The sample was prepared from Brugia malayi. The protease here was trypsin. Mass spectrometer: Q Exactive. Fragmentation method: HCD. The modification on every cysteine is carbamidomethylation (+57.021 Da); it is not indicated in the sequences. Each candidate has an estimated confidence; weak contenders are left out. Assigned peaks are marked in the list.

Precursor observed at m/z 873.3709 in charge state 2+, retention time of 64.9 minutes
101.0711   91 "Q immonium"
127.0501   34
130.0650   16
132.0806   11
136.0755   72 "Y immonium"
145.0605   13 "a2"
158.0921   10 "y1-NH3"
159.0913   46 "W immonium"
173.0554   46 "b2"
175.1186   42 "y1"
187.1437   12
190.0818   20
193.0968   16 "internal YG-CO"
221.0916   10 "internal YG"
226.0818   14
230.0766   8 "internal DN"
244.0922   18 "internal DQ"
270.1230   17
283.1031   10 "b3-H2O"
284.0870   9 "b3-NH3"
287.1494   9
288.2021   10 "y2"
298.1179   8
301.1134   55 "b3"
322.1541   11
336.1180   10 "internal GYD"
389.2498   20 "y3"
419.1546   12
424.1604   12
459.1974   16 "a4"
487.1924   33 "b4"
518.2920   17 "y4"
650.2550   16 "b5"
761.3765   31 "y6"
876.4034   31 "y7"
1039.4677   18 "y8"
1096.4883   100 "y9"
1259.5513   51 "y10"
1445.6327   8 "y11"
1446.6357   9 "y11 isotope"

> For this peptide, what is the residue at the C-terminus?
Arginine, R.

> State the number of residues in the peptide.
The peptide has 14 residues.

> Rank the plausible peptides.
GDQWYGYDNEETIR
Confidence: 99%

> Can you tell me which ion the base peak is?
m/z 1096.4883 is assigned as y9, that is, the last 9 residues (GYDNEETIR), charge 1+.